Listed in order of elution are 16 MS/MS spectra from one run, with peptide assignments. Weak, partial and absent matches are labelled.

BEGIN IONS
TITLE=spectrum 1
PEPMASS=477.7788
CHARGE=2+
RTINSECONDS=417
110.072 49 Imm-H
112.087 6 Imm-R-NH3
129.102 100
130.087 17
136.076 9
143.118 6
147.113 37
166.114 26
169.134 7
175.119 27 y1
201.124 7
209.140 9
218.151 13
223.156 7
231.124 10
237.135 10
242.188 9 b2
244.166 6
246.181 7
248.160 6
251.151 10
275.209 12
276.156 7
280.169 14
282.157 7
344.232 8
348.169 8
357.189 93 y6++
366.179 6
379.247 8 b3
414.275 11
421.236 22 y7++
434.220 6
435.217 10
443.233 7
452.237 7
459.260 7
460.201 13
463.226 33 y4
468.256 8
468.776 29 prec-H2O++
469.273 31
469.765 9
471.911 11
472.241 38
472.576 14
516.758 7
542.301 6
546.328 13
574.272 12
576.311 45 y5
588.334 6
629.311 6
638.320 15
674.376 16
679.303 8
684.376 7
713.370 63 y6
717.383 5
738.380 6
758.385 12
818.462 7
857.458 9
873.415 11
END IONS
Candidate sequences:
#1 IKHISSNR | 80%
Looks chimeric with: HVEPTDKK/2 at m/z 477.26, with y1 147.113, b2 237.135, y2 275.209, b3 366.179, y5 588.334, b6 679.303, y6 717.383

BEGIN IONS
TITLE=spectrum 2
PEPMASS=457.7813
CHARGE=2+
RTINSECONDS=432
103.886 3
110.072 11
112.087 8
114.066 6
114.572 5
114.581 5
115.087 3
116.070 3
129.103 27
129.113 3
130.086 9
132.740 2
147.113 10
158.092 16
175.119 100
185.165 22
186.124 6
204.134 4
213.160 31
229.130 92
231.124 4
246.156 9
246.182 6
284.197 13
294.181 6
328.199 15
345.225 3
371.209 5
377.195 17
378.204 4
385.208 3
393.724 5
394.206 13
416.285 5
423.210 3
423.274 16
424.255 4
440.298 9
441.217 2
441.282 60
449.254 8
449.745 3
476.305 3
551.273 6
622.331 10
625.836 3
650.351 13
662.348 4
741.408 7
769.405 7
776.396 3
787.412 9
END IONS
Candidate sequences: unidentified

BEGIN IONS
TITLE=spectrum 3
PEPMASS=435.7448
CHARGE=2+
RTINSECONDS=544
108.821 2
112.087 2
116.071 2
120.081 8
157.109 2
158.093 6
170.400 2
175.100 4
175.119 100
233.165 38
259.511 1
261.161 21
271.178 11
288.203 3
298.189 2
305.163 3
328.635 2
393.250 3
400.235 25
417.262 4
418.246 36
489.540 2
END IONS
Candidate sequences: unidentified

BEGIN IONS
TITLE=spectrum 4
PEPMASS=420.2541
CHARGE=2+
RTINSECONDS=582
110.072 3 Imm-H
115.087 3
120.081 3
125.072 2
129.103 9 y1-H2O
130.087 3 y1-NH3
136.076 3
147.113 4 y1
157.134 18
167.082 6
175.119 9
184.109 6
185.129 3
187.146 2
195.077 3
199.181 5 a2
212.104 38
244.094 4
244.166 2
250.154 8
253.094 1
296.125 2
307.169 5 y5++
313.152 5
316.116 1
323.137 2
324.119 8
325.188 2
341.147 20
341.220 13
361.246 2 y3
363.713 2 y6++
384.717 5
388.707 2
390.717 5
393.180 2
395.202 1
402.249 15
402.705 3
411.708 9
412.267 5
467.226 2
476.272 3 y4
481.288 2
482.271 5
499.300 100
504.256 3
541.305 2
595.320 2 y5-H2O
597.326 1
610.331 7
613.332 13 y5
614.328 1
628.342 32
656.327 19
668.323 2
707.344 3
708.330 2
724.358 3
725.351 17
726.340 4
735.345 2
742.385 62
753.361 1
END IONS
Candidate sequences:
#1 IIHDTLK | 85%

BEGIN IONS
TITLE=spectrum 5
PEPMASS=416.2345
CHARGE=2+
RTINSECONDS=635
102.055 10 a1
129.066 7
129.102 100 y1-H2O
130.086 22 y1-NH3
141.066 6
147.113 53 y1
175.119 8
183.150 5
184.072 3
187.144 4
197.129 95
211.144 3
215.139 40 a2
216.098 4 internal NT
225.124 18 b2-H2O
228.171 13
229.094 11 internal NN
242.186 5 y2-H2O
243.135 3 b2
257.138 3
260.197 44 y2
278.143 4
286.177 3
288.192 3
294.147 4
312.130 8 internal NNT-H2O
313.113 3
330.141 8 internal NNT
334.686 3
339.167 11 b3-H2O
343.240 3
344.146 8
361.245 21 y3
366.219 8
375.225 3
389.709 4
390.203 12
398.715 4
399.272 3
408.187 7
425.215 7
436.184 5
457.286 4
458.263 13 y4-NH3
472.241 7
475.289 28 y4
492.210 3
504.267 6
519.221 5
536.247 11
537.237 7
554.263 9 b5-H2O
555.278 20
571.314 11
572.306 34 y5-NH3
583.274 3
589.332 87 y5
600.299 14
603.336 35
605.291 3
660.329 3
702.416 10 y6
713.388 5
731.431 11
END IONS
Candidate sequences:
#1 ELNNTLK | 98%

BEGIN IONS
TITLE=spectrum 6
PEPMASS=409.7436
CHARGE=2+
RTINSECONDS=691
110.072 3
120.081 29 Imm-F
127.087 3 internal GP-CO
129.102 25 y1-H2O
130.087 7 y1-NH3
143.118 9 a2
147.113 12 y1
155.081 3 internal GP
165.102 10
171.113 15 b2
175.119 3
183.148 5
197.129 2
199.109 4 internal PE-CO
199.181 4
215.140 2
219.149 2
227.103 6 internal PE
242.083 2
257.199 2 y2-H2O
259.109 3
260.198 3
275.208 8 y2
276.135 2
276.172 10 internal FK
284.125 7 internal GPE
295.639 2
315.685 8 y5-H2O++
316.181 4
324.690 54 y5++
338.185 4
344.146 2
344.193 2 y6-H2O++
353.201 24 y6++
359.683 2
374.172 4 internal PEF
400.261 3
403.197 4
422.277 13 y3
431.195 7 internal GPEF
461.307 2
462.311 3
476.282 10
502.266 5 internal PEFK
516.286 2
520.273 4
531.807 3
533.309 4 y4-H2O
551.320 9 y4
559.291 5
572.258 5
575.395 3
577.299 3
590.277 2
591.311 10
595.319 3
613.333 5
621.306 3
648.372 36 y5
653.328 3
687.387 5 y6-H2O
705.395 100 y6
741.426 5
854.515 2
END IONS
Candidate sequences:
#1 IGPEFKK | 95%

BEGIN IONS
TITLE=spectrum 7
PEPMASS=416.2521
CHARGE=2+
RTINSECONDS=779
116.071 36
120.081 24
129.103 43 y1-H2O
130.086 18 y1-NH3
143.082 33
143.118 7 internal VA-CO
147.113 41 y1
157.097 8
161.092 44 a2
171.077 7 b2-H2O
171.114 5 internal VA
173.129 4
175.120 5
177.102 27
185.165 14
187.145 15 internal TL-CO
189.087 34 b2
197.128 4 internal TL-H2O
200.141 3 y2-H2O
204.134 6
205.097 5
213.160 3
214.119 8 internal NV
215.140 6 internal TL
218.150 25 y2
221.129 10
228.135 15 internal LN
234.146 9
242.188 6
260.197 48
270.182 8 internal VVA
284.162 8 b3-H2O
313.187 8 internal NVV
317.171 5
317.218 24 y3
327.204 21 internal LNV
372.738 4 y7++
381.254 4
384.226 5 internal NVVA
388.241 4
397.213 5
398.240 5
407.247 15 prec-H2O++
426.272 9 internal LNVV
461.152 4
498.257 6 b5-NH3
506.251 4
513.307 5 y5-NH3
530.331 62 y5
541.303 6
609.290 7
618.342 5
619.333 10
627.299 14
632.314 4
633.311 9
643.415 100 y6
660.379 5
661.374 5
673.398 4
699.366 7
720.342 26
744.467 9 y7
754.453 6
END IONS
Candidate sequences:
#1 STLNVVAK | 95%

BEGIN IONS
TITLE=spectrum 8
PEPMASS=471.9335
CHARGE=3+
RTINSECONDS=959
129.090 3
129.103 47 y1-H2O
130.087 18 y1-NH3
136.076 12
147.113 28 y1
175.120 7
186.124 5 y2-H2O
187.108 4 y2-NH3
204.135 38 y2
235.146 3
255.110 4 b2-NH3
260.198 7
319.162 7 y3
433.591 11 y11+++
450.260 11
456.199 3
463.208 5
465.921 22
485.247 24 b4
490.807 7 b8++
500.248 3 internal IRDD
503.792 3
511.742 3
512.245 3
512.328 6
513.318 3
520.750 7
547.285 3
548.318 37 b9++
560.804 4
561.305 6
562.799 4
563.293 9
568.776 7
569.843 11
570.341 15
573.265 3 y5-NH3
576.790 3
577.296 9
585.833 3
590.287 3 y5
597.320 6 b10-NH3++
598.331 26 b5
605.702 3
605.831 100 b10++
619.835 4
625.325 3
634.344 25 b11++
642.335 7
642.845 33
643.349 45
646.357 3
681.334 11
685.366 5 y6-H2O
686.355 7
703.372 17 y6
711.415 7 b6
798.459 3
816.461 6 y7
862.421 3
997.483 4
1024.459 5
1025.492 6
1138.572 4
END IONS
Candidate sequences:
#1 DRVNIIIRDDGK | 99%

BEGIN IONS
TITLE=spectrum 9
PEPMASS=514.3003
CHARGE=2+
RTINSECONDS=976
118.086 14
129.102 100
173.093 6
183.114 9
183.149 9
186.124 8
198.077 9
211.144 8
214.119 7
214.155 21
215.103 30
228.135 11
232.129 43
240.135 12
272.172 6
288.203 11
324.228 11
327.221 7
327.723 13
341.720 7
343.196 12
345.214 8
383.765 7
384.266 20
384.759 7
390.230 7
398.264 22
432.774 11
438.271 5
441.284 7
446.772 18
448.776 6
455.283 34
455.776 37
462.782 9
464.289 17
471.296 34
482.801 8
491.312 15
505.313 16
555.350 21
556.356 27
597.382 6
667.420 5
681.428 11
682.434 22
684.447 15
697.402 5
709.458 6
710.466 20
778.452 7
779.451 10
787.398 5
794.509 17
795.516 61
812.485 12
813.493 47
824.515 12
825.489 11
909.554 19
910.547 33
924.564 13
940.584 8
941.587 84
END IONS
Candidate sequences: unassigned

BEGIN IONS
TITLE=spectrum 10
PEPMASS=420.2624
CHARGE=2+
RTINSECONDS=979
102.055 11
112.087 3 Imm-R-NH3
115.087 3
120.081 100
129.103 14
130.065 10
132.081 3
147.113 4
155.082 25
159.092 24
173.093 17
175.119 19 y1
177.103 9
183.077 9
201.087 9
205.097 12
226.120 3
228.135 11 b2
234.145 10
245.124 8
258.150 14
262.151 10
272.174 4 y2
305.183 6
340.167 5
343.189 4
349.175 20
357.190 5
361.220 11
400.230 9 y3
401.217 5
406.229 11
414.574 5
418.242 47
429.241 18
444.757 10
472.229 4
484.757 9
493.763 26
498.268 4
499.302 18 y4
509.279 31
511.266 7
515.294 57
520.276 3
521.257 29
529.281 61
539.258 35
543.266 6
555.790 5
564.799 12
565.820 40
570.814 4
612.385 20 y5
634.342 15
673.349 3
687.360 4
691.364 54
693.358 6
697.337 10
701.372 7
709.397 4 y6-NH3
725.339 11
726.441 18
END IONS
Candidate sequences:
#1 INIVQPR | 85%
Looks chimeric with: EAAERWPGVSR/3 at m/z 419.88, with b2 201.087, y2 262.151, y3 361.220, y4 418.242, y5 515.294, y6 701.372

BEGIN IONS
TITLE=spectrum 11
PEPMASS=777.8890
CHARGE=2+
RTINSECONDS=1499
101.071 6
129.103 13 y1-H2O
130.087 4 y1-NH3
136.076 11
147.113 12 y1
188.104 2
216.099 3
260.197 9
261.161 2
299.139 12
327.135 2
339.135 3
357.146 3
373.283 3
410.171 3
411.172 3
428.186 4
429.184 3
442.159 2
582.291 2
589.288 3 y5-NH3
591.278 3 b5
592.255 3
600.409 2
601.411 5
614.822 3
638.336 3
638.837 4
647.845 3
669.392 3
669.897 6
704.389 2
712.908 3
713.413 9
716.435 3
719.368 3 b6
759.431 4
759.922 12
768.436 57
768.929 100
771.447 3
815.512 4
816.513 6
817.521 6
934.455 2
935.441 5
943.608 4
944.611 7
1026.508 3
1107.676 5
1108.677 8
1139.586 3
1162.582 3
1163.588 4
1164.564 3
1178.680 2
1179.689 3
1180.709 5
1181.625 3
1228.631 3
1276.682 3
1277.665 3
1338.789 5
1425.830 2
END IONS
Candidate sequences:
#1 ISENFKTESEDKK | 45%

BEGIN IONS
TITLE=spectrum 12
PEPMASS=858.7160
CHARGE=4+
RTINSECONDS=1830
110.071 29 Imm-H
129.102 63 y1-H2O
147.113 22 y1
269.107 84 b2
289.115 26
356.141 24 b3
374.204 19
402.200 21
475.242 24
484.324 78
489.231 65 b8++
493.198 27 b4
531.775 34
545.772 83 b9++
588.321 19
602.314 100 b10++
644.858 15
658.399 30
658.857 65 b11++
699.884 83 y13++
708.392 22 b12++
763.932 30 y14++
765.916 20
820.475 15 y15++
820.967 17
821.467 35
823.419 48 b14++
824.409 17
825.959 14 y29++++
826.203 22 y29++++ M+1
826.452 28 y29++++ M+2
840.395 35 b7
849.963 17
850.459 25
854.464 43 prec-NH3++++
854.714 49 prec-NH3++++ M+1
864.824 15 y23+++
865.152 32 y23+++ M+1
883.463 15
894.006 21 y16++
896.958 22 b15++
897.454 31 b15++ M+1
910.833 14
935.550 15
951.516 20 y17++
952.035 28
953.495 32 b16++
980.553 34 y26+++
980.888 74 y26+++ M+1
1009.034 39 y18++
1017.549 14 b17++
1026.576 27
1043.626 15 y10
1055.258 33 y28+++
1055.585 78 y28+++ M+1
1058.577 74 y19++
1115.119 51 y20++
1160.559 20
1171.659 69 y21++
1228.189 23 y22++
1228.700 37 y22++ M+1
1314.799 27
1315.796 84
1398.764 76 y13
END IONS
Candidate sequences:
#1 MHSHPLHHLLIVDDFLKPEEAGTLRVEGIK | 50%
#2 MHSHPLHHLLIVDDFLKPEEAGTLRVDAIK | 45%
Another sequence also explains some of the peaks.

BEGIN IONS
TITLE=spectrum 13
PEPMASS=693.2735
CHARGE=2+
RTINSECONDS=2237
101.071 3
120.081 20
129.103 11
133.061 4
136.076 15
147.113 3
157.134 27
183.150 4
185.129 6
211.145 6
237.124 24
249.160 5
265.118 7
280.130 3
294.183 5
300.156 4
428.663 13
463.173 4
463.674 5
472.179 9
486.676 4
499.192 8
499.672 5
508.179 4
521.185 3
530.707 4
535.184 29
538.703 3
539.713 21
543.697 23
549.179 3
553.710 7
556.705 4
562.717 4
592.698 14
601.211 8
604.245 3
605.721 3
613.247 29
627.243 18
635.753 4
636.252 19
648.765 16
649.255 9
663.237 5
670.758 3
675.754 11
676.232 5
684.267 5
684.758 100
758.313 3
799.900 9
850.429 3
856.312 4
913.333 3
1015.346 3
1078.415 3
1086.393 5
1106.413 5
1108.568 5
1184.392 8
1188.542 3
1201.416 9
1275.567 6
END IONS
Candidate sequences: no peptide assigned

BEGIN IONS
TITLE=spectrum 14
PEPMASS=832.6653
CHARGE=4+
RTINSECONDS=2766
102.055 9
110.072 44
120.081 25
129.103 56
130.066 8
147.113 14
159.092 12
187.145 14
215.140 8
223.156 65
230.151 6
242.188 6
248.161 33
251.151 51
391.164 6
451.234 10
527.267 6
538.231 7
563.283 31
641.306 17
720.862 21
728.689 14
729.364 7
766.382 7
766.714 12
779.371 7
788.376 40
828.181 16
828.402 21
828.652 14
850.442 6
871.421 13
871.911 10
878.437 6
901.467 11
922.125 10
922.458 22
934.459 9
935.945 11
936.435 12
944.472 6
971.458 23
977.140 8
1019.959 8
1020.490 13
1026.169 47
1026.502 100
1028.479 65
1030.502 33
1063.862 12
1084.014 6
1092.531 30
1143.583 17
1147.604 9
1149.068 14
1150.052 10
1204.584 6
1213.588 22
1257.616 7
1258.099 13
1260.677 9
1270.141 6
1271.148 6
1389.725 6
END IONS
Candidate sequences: unidentified

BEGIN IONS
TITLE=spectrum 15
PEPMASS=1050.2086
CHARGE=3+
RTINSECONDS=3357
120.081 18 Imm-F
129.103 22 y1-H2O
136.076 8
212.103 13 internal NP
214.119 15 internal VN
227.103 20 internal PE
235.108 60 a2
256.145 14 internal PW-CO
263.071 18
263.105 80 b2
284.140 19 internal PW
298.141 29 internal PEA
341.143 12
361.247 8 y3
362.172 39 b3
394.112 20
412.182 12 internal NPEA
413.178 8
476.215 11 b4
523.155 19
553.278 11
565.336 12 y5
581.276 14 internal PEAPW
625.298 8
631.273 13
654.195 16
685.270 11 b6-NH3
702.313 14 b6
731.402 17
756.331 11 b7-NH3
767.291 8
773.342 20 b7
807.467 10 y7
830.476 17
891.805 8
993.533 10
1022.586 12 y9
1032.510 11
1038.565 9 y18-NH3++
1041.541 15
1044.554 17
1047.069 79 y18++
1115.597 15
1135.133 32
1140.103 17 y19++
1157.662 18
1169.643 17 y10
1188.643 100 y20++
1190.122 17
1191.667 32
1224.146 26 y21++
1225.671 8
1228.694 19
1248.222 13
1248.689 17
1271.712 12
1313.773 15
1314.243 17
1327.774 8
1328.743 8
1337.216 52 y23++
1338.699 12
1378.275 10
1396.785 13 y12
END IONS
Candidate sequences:
#1 DFVNPEAPWPDIEELNIFSKELGFTLK | 99%

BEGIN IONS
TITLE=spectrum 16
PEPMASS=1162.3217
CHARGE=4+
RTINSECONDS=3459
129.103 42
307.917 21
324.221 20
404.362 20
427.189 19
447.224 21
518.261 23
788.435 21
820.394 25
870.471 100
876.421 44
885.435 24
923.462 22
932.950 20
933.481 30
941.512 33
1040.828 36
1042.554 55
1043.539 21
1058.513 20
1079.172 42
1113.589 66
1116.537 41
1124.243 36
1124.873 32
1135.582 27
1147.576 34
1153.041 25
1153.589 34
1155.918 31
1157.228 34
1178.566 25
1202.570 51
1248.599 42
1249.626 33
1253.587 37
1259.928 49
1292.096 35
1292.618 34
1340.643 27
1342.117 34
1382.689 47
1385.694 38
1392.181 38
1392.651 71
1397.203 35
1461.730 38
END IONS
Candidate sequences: not identified

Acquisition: The study covers Nitratidesulfovibrio vulgaris str. Hildenborough and Methanococcus maripaludis S2. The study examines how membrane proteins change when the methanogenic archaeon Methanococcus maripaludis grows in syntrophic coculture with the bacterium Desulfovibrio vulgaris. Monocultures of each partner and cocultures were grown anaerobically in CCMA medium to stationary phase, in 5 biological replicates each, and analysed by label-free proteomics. Proteins were cut into peptides with trypsin. Setup: Orbitrap Exploris 480, HCD.